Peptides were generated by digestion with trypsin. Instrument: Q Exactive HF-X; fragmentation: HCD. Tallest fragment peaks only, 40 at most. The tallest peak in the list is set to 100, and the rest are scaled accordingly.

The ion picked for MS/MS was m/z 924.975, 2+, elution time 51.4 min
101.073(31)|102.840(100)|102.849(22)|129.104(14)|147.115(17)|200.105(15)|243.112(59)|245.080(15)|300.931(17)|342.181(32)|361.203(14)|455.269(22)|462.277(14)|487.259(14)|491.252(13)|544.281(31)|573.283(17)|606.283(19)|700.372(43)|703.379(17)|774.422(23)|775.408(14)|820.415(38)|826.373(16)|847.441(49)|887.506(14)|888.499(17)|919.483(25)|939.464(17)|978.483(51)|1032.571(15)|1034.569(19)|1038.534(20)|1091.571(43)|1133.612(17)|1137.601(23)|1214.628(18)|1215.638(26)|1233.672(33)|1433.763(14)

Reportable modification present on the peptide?
None to report.

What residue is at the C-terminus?
The residue is lysine (K).

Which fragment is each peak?
101.073  Q immonium
129.104  y1-H2O
147.115  y1
245.080  b2
491.252  y5
606.283  y6
820.415  y8
919.483  y9
1032.571  y10
1133.612  y11

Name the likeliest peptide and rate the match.
- EDITEQTLVTIDGADTK | fairly confident, 90%

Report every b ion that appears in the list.
b2.

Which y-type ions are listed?
y1, y5, y6, y8, y9, y10 and y11.

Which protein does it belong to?
Ribonuclease R (rnr, A0AB35FX91, Leuconostoc gelidum), residues 255 to 271 (not unique: other genes encoding it, 1).

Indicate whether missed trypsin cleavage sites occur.
No missed sites.